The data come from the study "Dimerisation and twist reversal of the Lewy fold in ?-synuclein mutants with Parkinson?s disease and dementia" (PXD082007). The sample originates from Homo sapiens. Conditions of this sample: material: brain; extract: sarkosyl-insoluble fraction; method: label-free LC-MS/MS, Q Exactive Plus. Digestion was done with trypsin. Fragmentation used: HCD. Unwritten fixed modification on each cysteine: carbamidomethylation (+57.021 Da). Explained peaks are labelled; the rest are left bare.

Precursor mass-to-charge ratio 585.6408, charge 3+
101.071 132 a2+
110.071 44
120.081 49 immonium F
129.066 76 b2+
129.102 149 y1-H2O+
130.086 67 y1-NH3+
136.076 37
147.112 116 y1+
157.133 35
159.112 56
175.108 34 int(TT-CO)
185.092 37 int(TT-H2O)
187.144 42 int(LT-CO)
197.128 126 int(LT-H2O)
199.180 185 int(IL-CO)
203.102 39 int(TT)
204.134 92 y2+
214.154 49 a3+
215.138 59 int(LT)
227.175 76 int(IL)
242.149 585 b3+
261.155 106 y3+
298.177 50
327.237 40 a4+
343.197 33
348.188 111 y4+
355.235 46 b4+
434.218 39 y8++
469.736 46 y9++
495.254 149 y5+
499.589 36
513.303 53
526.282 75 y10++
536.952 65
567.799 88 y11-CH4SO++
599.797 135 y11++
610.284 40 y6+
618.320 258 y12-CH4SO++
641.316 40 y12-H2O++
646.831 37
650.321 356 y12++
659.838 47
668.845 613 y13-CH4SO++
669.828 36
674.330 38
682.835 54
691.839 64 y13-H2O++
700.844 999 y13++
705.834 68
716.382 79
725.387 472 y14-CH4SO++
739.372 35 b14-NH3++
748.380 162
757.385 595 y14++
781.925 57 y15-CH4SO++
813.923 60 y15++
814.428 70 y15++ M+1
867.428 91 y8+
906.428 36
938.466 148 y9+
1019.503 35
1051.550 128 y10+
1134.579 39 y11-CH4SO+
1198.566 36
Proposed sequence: GAILTTM[Oxidation]LATRN[Deamidated]FSGGK
Match confidence: near certain
Mods: oxidation on M7 and deamidation on N12; Calculated monoisotopic mass: 1753.9033 Da; Precursor mass error: -1.5 ppm; Bonds covered: 14 of 16; Protein: Calcium/calmodulin-dependent protein kinase type II subunit alpha (CAMK2A, Q9UQM7); Position in protein: 301-317; Neutral mass: 1753.901 Da; Order not fixed by the main ion series: G1-A2, T10-R11